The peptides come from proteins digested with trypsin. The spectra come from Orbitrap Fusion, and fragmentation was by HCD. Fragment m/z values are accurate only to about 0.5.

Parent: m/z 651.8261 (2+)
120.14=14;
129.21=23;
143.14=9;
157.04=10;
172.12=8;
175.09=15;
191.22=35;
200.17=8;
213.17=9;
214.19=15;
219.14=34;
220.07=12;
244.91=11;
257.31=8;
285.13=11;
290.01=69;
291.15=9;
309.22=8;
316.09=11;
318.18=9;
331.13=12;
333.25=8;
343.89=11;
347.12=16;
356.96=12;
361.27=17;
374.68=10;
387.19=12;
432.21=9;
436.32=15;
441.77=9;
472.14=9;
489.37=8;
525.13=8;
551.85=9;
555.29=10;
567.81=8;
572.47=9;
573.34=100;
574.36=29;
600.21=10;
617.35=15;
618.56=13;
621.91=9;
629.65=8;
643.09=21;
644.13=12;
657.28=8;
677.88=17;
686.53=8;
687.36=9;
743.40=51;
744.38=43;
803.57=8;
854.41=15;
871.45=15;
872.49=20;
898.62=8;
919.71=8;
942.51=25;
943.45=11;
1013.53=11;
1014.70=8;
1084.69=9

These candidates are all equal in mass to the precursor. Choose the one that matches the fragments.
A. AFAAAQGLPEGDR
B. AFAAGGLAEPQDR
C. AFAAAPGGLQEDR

AFAAAQGLPEGDR (A).

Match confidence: 0.99
Identified fragments:
ion	m/z
y1	175.09
y3	347.12
y5	573.34
y6	686.53
y6^2+	343.89
y7	743.40
y8	871.45
y8^2+	436.32
y9	942.51
y11	1084.69
b2	219.14
b4	361.27
b5	432.21
b7	617.35
y1-H2O	157.04
y5-H2O	555.29
y8-NH3	854.41
a2	191.22
a4	333.25
y2 or b3	290.01
y10 or b11	1013.53
p-H2O^2+	643.09
imm(F)	120.14
y5 13C	574.36
y9 13C	943.45